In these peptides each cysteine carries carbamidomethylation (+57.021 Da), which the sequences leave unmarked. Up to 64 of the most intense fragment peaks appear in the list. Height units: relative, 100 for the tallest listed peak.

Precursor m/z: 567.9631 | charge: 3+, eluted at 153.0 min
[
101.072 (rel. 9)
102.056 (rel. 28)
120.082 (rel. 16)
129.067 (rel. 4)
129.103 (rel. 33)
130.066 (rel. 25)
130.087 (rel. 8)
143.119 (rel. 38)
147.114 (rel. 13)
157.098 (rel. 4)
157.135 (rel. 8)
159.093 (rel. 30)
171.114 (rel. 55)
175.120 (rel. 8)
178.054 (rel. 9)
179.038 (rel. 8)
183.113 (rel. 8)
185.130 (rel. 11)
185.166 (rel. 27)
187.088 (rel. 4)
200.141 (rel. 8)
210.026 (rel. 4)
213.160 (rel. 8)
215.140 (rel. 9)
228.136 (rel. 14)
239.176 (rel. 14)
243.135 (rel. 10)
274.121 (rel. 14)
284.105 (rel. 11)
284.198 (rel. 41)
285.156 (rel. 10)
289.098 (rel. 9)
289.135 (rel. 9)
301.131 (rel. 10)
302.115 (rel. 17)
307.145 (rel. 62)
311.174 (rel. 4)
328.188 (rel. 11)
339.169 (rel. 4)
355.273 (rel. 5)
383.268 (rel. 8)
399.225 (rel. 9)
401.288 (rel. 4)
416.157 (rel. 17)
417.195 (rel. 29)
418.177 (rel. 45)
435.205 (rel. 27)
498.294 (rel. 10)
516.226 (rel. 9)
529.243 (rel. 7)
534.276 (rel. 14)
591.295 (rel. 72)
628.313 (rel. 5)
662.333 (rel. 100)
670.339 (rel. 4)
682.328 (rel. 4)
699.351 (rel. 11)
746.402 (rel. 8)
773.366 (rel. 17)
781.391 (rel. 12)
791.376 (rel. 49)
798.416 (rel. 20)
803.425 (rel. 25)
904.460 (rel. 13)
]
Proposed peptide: VALVDWNLEAGVQCK
Chance of being right: 0.99
Mods: only the fixed ones
Chemical formula: C75H120N20O23S
Intensity explained: 84%
Bonds covered: 12 of 14
Source protein: 15-hydroxyprostaglandin dehydrogenase [NAD(+)] (HPGD, P15428)
Location: 32-46
Taxon: Homo sapiens
Precursor neutral mass: 1700.867 Da
Order not fixed by the main ion series: V1-A2, W6-N7
What each peak is:
[
101.072 (rel. 9) = immonium Q
102.056 (rel. 28) = immonium E
120.082 (rel. 16) = ?
129.067 (rel. 4) = int. AG
129.103 (rel. 33) = y1-H2O
130.066 (rel. 25) = ?
130.087 (rel. 8) = y1-NH3
143.119 (rel. 38) = a2
147.114 (rel. 13) = y1
157.098 (rel. 4) = int. GV
157.135 (rel. 8) = int. AL-CO
159.093 (rel. 30) = immonium W
171.114 (rel. 55) = b2
175.120 (rel. 8) = ?
178.054 (rel. 9) = ?
179.038 (rel. 8) = ?
183.113 (rel. 8) = ?
185.130 (rel. 11) = int. AL
185.166 (rel. 27) = int. LV-CO
187.088 (rel. 4) = ?
200.141 (rel. 8) = int. NL-CO
210.026 (rel. 4) = ?
213.160 (rel. 8) = int. LV
215.140 (rel. 9) = int. LE-CO
228.136 (rel. 14) = int. NL
239.176 (rel. 14) = ?
243.135 (rel. 10) = int. LE
274.121 (rel. 14) = int. DW-CO
284.105 (rel. 11) = ?
284.198 (rel. 41) = b3
285.156 (rel. 10) = int. GVQ
289.098 (rel. 9) = int. QC
289.135 (rel. 9) = y2-H2O
301.131 (rel. 10) = int. WN
302.115 (rel. 17) = int. DW
307.145 (rel. 62) = y2
311.174 (rel. 4) = ?
328.188 (rel. 11) = int. LVD
339.169 (rel. 4) = ?
355.273 (rel. 5) = a4
383.268 (rel. 8) = b4
399.225 (rel. 9) = int. ALVD
401.288 (rel. 4) = ?
416.157 (rel. 17) = int. DWN
417.195 (rel. 29) = y3-H2O
418.177 (rel. 45) = y3-NH3
435.205 (rel. 27) = y3
498.294 (rel. 10) = b5
516.226 (rel. 9) = ?
529.243 (rel. 7) = int. DWNL
534.276 (rel. 14) = y4
591.295 (rel. 72) = y5
628.313 (rel. 5) = ?
662.333 (rel. 100) = y6
670.339 (rel. 4) = ?
682.328 (rel. 4) = ?
699.351 (rel. 11) = ?
746.402 (rel. 8) = ?
773.366 (rel. 17) = y7-H2O
781.391 (rel. 12) = b7-NH3
791.376 (rel. 49) = y7
798.416 (rel. 20) = b7
803.425 (rel. 25) = ?
904.460 (rel. 13) = y8
]

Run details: This sample is of Homo sapiens origin. Experimental condition: method: Q Exactive, LC-MS/MS. Protease: trypsin. The method of fragmentation was HCD.